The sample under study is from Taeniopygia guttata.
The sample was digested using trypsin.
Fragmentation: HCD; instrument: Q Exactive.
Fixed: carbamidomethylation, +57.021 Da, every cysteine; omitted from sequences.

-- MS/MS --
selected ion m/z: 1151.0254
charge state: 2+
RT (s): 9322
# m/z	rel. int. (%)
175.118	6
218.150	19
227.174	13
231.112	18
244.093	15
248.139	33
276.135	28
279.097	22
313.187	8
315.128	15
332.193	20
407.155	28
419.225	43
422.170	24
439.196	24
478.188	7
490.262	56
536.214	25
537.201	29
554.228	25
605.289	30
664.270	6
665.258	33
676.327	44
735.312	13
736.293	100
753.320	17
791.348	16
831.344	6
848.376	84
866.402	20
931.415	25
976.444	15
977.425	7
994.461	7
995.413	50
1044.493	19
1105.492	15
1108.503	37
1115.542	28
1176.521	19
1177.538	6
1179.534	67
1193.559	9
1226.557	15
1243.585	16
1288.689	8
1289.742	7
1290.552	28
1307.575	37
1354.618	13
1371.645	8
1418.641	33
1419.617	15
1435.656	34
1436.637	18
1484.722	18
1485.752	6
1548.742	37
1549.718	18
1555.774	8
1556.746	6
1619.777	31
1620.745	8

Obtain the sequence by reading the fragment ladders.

Converting the precursor at m/z 1151.0254 (2+) to neutral mass gives 2300.036 Da.

In the y series, reading runs from the C-terminus and begins at water plus a proton (19.018):
y2 218.150: +199.132 = a gap that fits A + K (order open)
y3 332.193: +114.043 = N
y4 419.225: +87.032 = S
y5 490.262: +71.037 = A
y6 605.289: +115.027 = D
y7 676.327: +71.038 = A
y8 791.348: +115.021 = D
y9 848.376: +57.028 = G
y10 995.413: +147.037 = M(+15.99)
y11 1108.503: +113.090 = L/I
y12 1179.534: +71.031 = A
y13 1307.575: +128.041 = Q
Spacing between the final y ion and MH+: 993.47 = residues not identified by this step

In the b series, reading runs from the N-terminus and begins at a proton (1.007):
b2 276.135: +275.128 = a gap that fits F + Q, or K + M(+15.99) (order open)
b3 439.196: +163.061 = Y
b4 554.228: +115.032 = D
b6 753.320: +199.092 = a gap that fits A + Q (order open)
b7 866.402: +113.082 = L/I
b8 994.461: +128.059 = Q
b10 1193.559: +199.098 = a gap that fits A + Q (order open)

These steps get as far as [gap 275.128]YD[gap 199.092]LQQALM[Oxidation]GDADASN[gap 199.132], leaving the gaps open. Leu and Ile weigh the same, so both are written L.

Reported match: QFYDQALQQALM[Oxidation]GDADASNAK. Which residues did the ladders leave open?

QF accounts for the 275.128 gap (calc. 275.127).
QA accounts for the 199.092 gap (calc. 199.096).
AK accounts for the 199.132 gap (calc. 199.132).
Calculated mass 2300.038 Da; observed 2300.036 Da.

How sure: 0.99
Annotated peaks: 218.150 is y_2, 244.093 is internal DQ, 248.139 is a_2, 276.135 is b_2, 279.097 is internal YD, 313.187 is internal QAL, 315.128 is internal DQA, 332.193 is y_3, 407.155 is internal YDQ, 419.225 is y_4, 422.170 is b_3-NH3, 439.196 is b_3, 490.262 is y_5, 536.214 is b_4-H2O, 537.201 is b_4-NH3, 554.228 is b_4, 605.289 is y_6, 664.270 is b_5-H2O, 665.258 is b_5-NH3, 676.327 is y_7, 735.312 is b_6-H2O, 736.293 is b_6-NH3, 753.320 is b_6, 791.348 is y_8, 831.344 is y_9-NH3, 848.376 is y_9, 866.402 is b_7, 931.415 is y_10-CH4SO, 976.444 is b_8-H2O, 977.425 is b_8-NH3, 994.461 is b_8, 995.413 is y_10, 1044.493 is y_11-CH4SO, 1105.492 is b_9-NH3, 1108.503 is y_11, 1176.521 is b_10-NH3, 1179.534 is y_12, 1193.559 is b_10, 1243.585 is y_13-CH4SO, 1290.552 is y_13-NH3, 1307.575 is y_13, 1371.645 is y_14-CH4SO, 1418.641 is y_14-NH3, 1435.656 is y_14, 1436.637 is b_12-NH3, 1548.742 is y_15, 1555.774 is y_16-CH4SO, 1619.777 is y_16